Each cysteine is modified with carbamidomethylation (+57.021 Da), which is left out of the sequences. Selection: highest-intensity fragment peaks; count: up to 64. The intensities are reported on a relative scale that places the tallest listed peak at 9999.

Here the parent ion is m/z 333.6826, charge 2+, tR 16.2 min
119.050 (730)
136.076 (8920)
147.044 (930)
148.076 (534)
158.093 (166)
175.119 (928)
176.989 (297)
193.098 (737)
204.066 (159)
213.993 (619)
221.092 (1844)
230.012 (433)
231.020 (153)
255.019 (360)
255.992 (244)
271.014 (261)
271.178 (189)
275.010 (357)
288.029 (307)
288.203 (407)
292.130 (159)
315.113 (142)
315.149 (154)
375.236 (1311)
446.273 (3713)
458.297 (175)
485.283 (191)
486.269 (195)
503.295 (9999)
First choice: YGASLR [0.75]; or YGASIR [0.20]
Precursor neutral mass: 665.351 Da
Peak assignments under the best match:
- immonium Y, 136.076
- y1-NH3, 158.093
- y1, 175.119
- a2, 193.098
- b2, 221.092
- y2-NH3, 271.178
- y2, 288.203
- b3, 292.130
- y3, 375.236
- y4, 446.273
- y5-H2O, 485.283
- y5-NH3, 486.269
- y5, 503.295

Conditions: The sample was prepared from Homo sapiens. Protein cleavage by trypsin. Frag. method: HCD.